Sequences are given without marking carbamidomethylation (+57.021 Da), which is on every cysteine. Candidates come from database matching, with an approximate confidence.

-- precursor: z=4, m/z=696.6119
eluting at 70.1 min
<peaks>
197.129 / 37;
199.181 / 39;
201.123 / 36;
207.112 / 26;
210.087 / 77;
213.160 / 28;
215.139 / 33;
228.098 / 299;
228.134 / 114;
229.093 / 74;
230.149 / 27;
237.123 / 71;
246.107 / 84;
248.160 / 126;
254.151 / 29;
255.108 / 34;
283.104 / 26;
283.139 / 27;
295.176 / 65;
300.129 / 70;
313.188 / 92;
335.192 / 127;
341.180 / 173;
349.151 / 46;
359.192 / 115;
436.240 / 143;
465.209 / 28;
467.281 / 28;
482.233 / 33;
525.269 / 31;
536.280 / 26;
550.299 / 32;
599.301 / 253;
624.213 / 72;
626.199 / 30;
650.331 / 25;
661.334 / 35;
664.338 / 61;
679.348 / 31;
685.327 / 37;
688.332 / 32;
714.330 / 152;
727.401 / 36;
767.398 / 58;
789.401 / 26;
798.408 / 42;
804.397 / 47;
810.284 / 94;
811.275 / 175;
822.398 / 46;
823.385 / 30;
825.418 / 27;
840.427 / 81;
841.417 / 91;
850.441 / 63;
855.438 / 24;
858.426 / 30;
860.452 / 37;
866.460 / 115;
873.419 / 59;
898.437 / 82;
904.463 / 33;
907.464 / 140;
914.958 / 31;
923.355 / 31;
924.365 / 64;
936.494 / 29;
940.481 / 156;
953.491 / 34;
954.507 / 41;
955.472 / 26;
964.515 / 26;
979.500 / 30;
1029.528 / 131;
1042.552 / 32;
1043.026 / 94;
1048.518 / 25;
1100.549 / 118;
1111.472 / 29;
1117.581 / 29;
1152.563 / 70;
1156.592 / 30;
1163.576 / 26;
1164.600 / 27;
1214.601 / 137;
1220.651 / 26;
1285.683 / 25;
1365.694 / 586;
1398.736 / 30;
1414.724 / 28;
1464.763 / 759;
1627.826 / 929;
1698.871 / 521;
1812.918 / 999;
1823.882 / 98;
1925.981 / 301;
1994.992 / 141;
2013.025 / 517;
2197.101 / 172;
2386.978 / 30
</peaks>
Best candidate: GSTIINNASINAYVGRPDLLDYTSTK
Confidence: 99%
Other candidates: none in contention
Mods: none; Formula: C121H195N33O42; Calculated mass: 2782.4137 Da; Explained intensity: 66%; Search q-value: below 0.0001; Protein: Oxidoreductase (SMACR_08481, A0A8S8ZJW1); Organism: Sordaria macrospora; Precursor neutral mass: 2782.418 Da; Residues the ladder does not order: G1-T3, I5-A8, G15-R16, P17-L20, T25-K26
Peak labels:
ion	m/z
y(16)	1812.918
y(14)	1627.826
y(13)	1464.763
y(12)	1365.694
y(15)	1698.871
y(18)	2013.025
y(17)	1925.981
b(3)-H2O	228.098
y(5)	599.301
b(4)-H2O	341.180
y(6)	714.330
y(4)	436.240
y(18)-H2O	1994.992
y(3)	335.192
y(2)	248.160
b(4)	359.192
IN internal	228.134
b(3)	246.107
y(16)-NH3++	898.437
b(9)-H2O	840.427
NN internal	229.093
y(10)	1152.563
NNA internal	300.129
y(6)-NH3++	349.151
TI-H2O internal	197.129
SI internal	201.123
b(10)-H2O	953.491
TI internal	215.139
b(9)	858.426
b(12)	1156.592
y(2)-H2O	230.149
Probably mixed in: EIGFTHISLSHELMPMIK (3+, m/z 695.03): b(6) 685.327, b(7) 798.408, y(12) 1398.736, b(16) 1823.882

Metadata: Sample from Sordaria macrospora. Experimental condition: strain: R19027 (wild type); genotype: wild type; genome: PRJNA391581; material: mycelium; time: 7 days; medium: BMM liquid medium; method: trypsin digestion, pH 8. The protease here was trypsin.